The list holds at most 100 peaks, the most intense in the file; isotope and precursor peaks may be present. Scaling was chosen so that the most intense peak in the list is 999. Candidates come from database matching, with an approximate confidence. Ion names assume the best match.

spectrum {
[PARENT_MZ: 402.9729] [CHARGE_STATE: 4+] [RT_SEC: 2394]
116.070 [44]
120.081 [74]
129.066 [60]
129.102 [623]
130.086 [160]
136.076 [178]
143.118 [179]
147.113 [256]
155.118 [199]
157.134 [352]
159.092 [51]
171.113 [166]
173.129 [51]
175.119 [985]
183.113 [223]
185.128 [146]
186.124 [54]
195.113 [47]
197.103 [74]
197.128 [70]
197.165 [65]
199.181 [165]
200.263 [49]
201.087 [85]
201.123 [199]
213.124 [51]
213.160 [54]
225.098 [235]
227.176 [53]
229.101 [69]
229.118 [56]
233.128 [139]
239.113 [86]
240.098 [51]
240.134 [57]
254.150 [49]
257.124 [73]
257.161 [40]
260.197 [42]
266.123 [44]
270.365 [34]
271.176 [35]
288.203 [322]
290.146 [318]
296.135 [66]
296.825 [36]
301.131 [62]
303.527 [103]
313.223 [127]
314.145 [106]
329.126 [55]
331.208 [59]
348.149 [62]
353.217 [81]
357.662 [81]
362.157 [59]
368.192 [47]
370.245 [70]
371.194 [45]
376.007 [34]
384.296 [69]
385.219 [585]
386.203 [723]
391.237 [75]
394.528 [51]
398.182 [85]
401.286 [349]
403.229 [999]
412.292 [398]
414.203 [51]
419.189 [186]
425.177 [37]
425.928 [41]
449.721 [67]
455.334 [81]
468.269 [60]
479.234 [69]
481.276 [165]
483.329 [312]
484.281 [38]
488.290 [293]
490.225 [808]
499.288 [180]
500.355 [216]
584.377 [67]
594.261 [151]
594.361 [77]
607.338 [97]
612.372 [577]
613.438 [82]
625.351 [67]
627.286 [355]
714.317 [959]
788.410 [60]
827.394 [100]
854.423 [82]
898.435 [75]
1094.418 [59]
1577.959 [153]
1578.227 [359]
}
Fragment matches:
- 175.119: y1
- 290.146: y2
- 419.189: y3
- 490.225: y4
- 627.286: y5
- 314.145: y5^2
- 714.317: y6
- 357.662: y6^2
- 827.394: y7
- 414.203: y7^2
- 898.435: y8
- 449.721: y8^2
- 313.223: b3
- 412.292: b4
- 483.329: b5
- 612.372: b6
- 594.361: b6-H2O
- 384.296: a4
- 455.334: a5
- 584.377: a6
- 296.135: int. SHA
- 371.194: int. AVAE
- 425.177: int. SHAE
Candidate sequences:
1) KLAVAEVALSHAEDR: 0.99
Modifications: none
Theoretical neutral mass: 1607.8631 Da
Precursor mass error: -0.4 ppm
Share of listed intensity explained: 36%
Cleavages seen: 12 of 14
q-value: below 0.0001
Order not shown by the fragments: K1-A3
Likely interfering peptide: HQNVDIVIIR/3 at m/z 402.90, with b2 266.123, y2 288.203, y3 401.286, b4 479.234, y4 500.355, b5 594.261, y5 613.438

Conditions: organism=Schistosoma mansoni. Sample conditions: material: esophageal fragment; time: adult, 45 days after mouse infection. Proteins were subjected to digestion with trypsin.